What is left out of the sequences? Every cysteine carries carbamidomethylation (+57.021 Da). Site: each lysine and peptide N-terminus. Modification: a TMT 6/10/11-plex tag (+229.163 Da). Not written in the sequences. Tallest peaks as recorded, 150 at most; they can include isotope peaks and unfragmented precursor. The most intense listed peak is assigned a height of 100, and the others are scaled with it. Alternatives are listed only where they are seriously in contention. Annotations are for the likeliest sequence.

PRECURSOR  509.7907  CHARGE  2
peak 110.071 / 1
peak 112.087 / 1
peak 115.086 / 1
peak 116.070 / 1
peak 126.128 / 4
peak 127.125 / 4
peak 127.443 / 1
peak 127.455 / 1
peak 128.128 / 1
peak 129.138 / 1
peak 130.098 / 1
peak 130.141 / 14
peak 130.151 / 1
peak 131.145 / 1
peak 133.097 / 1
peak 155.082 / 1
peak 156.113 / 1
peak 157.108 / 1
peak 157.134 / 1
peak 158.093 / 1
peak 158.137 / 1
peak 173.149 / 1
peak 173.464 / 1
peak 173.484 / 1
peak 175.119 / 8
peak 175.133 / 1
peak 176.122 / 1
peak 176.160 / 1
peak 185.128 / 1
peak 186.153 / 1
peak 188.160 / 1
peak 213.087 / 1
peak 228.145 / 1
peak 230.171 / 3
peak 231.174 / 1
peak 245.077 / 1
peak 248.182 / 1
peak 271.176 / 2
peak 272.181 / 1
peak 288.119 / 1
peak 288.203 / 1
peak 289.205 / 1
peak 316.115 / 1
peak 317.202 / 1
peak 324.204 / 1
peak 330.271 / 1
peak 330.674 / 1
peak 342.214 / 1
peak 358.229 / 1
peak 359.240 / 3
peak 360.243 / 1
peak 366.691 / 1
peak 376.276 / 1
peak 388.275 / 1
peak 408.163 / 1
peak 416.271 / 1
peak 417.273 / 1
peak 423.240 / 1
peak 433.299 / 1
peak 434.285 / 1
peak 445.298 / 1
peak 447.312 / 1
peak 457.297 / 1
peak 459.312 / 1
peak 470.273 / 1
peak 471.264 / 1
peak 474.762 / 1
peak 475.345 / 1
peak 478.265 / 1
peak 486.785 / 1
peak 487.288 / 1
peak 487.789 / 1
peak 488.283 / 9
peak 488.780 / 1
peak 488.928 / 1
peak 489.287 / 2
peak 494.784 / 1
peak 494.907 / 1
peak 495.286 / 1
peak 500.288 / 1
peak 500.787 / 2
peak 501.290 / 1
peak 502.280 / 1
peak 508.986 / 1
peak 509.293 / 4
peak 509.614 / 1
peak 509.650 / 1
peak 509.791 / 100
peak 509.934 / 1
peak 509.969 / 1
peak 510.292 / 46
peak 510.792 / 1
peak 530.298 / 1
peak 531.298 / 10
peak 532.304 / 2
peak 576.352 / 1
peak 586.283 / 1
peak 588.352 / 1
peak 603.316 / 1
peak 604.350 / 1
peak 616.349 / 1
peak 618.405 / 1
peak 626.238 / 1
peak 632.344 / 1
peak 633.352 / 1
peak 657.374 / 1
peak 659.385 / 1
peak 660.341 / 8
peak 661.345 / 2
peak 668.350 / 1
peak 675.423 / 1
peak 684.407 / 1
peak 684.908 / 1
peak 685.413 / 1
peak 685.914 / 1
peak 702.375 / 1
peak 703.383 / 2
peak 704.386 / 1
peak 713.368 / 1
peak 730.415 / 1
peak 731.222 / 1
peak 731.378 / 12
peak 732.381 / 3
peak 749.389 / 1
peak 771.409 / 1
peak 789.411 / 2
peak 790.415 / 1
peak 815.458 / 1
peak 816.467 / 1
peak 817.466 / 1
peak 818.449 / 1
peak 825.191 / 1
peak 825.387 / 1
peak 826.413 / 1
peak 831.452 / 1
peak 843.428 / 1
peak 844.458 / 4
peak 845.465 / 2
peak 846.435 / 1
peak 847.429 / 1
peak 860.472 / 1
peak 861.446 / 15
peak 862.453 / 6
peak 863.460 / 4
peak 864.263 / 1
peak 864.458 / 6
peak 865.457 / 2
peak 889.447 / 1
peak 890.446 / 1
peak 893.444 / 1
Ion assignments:
175.119	y_1 +R
288.203	y_2 +L
359.240	y_3 +A
488.283	y_4 +E
603.316	y_5 +D
702.375	y_6 +V
317.202	b_1 +S
416.271	b_2 +V
531.298	b_3 +D
660.341	b_4 +E
731.378	b_5 +A
844.458	b_6 +L
157.108	y_1-H2O
158.093	y_1-NH3
271.176	y_2-NH3
342.214	y_3-NH3
470.273	y_4-H2O
586.283	y_5-NH3
713.368	b_5-H2O
289.205	a_1
388.275	a_2
632.344	a_4
703.383	a_5
816.467	a_6
500.787	precursor-H2O++
509.791	precursor++
157.134	int AL-CO
185.128	int AL
245.077	int DE
316.115	int DEA
112.087	immonium R-NH3
230.171	cleaved tag
126.128	reporter ion
127.125	reporter ion
128.128	reporter ion
129.138	reporter ion
130.141	reporter ion
131.145	reporter ion
176.122	y_1 isotope
231.174	cleaved tag isotope
272.181	y_2-NH3 isotope
360.243	y_3 isotope
417.273	b_2 isotope
489.287	y_4 isotope
501.290	precursor-H2O++ isotope
510.292	precursor++ isotope
510.792	precursor++ 2nd isotope
532.304	b_3 isotope
633.352	a_4 isotope
661.345	b_4 isotope
704.386	a_5 isotope
732.381	b_5 isotope
817.466	a_6 isotope
845.465	b_6 isotope
Match: SVDEALR (confidence 0.98)
Mass error: +1.1 ppm | Observed mass: 1017.567 Da | Residues the ladder does not order: none

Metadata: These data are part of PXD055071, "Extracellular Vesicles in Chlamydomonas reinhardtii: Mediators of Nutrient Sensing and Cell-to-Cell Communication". The biological source of the sample is Chlamydomonas reinhardtii. Sample details: material: extracellular vesicles from culture medium. For digestion, trypsin was used. The measurements used Orbitrap Fusion as the mass spectrometer and HCD for fragmentation.